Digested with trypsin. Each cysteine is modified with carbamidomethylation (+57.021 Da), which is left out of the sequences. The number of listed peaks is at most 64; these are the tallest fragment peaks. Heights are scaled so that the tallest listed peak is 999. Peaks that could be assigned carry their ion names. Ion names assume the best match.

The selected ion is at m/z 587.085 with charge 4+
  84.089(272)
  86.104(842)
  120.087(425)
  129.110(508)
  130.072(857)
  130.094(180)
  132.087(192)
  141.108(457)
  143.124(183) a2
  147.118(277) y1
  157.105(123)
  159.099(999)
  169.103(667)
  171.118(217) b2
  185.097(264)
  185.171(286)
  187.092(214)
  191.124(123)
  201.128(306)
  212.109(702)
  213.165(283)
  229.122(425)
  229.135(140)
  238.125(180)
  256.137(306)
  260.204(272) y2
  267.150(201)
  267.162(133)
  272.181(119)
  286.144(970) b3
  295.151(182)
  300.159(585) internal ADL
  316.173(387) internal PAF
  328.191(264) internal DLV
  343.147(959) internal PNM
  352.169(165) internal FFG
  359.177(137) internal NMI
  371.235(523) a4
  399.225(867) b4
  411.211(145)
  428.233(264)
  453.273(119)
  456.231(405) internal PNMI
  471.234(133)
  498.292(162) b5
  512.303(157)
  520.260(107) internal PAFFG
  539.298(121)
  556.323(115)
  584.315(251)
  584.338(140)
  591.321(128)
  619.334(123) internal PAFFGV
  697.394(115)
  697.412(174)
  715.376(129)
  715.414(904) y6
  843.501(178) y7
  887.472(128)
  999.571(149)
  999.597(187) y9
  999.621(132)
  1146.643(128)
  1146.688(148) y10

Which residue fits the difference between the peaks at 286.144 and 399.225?
Between the peaks lies a gap of 113.081, matching leucine or isoleucine (L/I), for which the residue mass is 113.084.

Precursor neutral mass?
By the relation M = (m/z − 1.00728) × 4, M is 2344.311 Da.

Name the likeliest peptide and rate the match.
VADLVLWSPAFFGVKPNMIIK
How sure: very strong, 99%

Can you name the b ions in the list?
b2, b3, b4 and b5.

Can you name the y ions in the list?
y1, y2, y6, y7, y9 and y10.

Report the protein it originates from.
Urease subunit beta (ureB, P69996, Helicobacter pylori), residues 431 to 451.

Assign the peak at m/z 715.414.
The peak at m/z 715.414 comes from y6, that is, the last 6 residues (PNMIIK), charge 1+.